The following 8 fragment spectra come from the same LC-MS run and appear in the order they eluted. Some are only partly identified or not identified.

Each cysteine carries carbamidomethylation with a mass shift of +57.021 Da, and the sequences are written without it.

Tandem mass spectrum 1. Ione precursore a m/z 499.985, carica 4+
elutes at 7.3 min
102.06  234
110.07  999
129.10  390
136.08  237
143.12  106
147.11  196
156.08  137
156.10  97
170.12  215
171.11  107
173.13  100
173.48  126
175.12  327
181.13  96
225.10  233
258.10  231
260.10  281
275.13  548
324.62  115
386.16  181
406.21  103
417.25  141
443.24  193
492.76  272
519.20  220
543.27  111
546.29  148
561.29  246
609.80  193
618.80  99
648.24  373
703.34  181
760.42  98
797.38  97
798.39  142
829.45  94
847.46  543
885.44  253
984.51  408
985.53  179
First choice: HHEDEIDHHSK(hib)EIER
Probability: 90%
Other possibilities: none close
Labelled peaks:
m/z 102.06: Imm-E
m/z 110.07: Imm-H
m/z 175.12: y1
m/z 225.10: internal-HS
m/z 260.10: b4^2
m/z 275.13: b2
m/z 324.62: b5^2
m/z 386.16: b3-H2O
m/z 417.25: y3
m/z 492.76: y7^2
m/z 519.20: b4
m/z 546.29: y4
m/z 561.29: y8^2
m/z 609.80: y9-H2O^2
m/z 618.80: y9^2
m/z 648.24: b5
m/z 760.42: y5
m/z 797.38: y12^2
m/z 829.45: y6-H2O
m/z 847.46: y6
m/z 984.51: y7

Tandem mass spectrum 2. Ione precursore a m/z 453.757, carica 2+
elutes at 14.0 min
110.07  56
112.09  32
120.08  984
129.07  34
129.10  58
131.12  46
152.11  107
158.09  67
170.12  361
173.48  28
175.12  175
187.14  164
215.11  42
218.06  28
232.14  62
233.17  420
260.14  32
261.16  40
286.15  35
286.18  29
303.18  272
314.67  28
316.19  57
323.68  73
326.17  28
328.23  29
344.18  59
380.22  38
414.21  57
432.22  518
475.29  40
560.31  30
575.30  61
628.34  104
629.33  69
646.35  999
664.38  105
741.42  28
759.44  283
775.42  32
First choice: FLK(hib)EAGR
Probability: 90%
Other possibilities: none close
Labelled peaks:
m/z 112.09: Imm-R-NH3
m/z 120.08: Imm-F
m/z 129.07: internal-AG
m/z 158.09: y1-NH3
m/z 175.12: y1
m/z 215.11: y2-NH3
m/z 232.14: y2
m/z 233.17: a2
m/z 261.16: b2
m/z 303.18: y3
m/z 314.67: y5-H2O^2
m/z 316.19: internal-K(hib)E-CO
m/z 323.68: y5^2
m/z 326.17: internal-K(hib)E-H2O
m/z 328.23: internal-LK(hib)
m/z 344.18: internal-K(hib)E
m/z 380.22: y6^2
m/z 414.21: y4-H2O
m/z 432.22: y4
m/z 475.29: b3
m/z 628.34: y5-H2O
m/z 646.35: y5
m/z 741.42: y6-H2O
m/z 759.44: y6

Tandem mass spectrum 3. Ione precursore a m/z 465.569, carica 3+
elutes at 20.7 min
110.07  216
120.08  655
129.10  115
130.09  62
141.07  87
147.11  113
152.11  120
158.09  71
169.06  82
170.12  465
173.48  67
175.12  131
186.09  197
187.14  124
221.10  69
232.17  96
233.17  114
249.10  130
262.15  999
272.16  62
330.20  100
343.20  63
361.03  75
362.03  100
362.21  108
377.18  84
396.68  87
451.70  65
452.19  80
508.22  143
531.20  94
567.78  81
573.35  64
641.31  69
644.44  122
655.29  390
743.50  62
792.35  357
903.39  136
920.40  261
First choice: IFK(hib)QHFMDSR
Probability: 90%
Other possibilities: none close
Labelled peaks:
m/z 110.07: Imm-H
m/z 120.08: Imm-F
m/z 158.09: y1-NH3
m/z 175.12: y1
m/z 233.17: a2
m/z 262.15: y2
m/z 343.20: internal-K(hib)Q
m/z 362.21: internal-FK(hib)
m/z 377.18: y3
m/z 396.68: y6^2
m/z 451.70: y7-H2O^2
m/z 452.19: y7-NH3^2
m/z 508.22: y4
m/z 531.20: internal-HFMD
m/z 567.78: y8^2
m/z 641.31: y9^2
m/z 655.29: y5
m/z 792.35: y6
m/z 903.39: y7-NH3
m/z 920.40: y7

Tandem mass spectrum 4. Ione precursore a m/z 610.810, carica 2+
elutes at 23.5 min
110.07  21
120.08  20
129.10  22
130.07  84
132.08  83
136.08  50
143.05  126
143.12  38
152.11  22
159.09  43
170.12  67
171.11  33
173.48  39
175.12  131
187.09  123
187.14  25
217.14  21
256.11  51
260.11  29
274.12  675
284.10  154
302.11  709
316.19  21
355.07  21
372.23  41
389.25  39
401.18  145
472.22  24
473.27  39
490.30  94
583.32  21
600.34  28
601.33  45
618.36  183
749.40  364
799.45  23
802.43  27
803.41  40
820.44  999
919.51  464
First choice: DWVAMQTK(hib)R
Probability: 90%
Other possibilities: none close
Labelled peaks:
m/z 143.12: internal-VA-CO
m/z 159.09: Imm-W
m/z 171.11: internal-VA
m/z 175.12: y1
m/z 260.11: internal-MQ
m/z 274.12: a2
m/z 284.10: b2-H2O
m/z 302.11: b2
m/z 316.19: internal-TK(hib)
m/z 372.23: y2-NH3
m/z 389.25: y2
m/z 401.18: b3
m/z 472.22: b4
m/z 473.27: y3-NH3
m/z 490.30: y3
m/z 600.34: y4-H2O
m/z 601.33: y4-NH3
m/z 618.36: y4
m/z 749.40: y5
m/z 802.43: y6-H2O
m/z 803.41: y6-NH3
m/z 820.44: y6
m/z 919.51: y7

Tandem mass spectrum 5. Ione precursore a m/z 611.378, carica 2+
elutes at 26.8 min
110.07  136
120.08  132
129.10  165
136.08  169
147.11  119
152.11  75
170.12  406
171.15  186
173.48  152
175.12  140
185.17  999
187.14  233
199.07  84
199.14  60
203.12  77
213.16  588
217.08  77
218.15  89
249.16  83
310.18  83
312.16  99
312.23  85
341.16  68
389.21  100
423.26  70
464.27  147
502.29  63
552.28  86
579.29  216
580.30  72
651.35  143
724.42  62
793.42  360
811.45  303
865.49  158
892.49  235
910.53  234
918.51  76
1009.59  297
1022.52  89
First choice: IVVVSSK(hib)LYK
Probability: 90%
Other possibilities: none close
Labelled peaks:
m/z 129.10: y1-H2O
m/z 136.08: Imm-Y
m/z 147.11: y1
m/z 171.15: internal-VV-CO
m/z 185.17: a2
m/z 199.14: internal-VV
m/z 213.16: b2
m/z 310.18: y2
m/z 312.23: b3
m/z 389.21: internal-SSK(hib)
m/z 423.26: y3
m/z 502.29: internal-SSK(hib)L
m/z 724.42: y5
m/z 811.45: y6
m/z 910.53: y7
m/z 1009.59: y8

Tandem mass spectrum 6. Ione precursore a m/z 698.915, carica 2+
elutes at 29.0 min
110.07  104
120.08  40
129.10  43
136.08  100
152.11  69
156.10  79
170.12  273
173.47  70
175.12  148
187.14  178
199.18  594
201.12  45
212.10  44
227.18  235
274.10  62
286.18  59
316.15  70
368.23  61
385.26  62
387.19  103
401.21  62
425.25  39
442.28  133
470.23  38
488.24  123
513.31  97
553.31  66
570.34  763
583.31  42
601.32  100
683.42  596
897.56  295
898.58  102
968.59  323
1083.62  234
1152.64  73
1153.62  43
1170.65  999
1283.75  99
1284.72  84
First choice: ILSDAK(hib)LGAGPLR
Probability: 90%
Other possibilities: none close
Labelled peaks:
m/z 175.12: y1
m/z 199.18: a2
m/z 201.12: internal-LS
m/z 227.18: b2
m/z 274.10: internal-SDA
m/z 286.18: internal-AK(hib)
m/z 316.15: internal-LSD
m/z 368.23: y3-NH3
m/z 385.26: y3
m/z 387.19: internal-LSDA
m/z 401.21: internal-DAK(hib)
m/z 425.25: y4-NH3
m/z 442.28: y4
m/z 488.24: internal-SDAK(hib)
m/z 513.31: y5
m/z 553.31: y6-NH3
m/z 570.34: y6
m/z 683.42: y7
m/z 897.56: y8
m/z 968.59: y9
m/z 1083.62: y10
m/z 1152.64: y11-H2O
m/z 1153.62: y11-NH3
m/z 1170.65: y11
m/z 1283.75: y12

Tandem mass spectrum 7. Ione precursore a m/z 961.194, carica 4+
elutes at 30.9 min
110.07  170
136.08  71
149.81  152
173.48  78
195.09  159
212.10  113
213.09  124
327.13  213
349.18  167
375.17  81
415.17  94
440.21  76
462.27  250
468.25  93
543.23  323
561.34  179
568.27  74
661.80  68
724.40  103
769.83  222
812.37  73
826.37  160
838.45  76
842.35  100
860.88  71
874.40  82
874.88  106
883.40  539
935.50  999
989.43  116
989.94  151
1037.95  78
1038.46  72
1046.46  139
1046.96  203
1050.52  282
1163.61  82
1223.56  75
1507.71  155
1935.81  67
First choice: HGGYQPSDEHK(hib)TDLNPDNLQGGDDLDPNYVLSSR as its M+2 isotope
Probability: 85%
Other possibilities: none close
Labelled peaks:
m/z 110.07: Imm-H
m/z 136.08: Imm-Y
m/z 195.09: b2
m/z 212.10: internal-NP
m/z 213.09: internal-PD
m/z 327.13: internal-NPD
m/z 349.18: y3
m/z 375.17: internal-PNY
m/z 415.17: b4
m/z 440.21: internal-DLNP
m/z 462.27: y4
m/z 468.25: y8^2
m/z 543.23: b5
m/z 561.34: y5
m/z 661.80: b11^2
m/z 724.40: y6
m/z 769.83: b13^2
m/z 826.37: b14^2
m/z 838.45: y7
m/z 842.35: b8
m/z 874.40: b15-H2O^2
m/z 874.88: b15-NH3^2
m/z 883.40: b15^2
m/z 935.50: y8
m/z 989.43: b17^2
m/z 1037.95: b18-NH3^2
m/z 1046.46: b18^2
m/z 1046.96: b18^2+i
m/z 1050.52: y9
m/z 1163.61: y10
m/z 1507.71: y14

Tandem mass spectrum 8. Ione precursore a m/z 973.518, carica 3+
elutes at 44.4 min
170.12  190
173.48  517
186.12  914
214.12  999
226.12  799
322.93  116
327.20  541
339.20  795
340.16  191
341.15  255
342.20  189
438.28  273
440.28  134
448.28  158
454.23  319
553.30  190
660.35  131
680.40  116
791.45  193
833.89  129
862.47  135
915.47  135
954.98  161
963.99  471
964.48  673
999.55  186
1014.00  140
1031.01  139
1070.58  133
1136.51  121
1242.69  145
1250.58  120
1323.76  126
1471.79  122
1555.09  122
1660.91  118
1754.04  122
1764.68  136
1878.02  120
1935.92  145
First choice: NVLLDPQLVPGGGASEMAVAHALTEK(hib)SK
Probability: 35%
Other possibilities: none close
Labelled peaks:
m/z 186.12: a2
m/z 214.12: b2
m/z 226.12: internal-PQ
m/z 327.20: b3
m/z 339.20: internal-PQL
m/z 340.16: internal-PGGGA
m/z 341.15: internal-DPQ
m/z 342.20: internal-LLD
m/z 440.28: b4
m/z 448.28: y3
m/z 454.23: internal-LDPQ
m/z 660.35: y5-H2O
m/z 791.45: y6
m/z 862.47: y7
m/z 915.47: y18^2
m/z 954.98: y19-H2O^2
m/z 963.99: y19^2
m/z 999.55: y8
m/z 1070.58: y9
m/z 1242.69: b13-H2O

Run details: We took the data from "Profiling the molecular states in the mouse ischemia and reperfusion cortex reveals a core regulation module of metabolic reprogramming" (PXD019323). Derived from Mus musculus. The enzyme used for digestion was trypsin. Instrument and fragmentation method: Q Exactive Plus, HCD.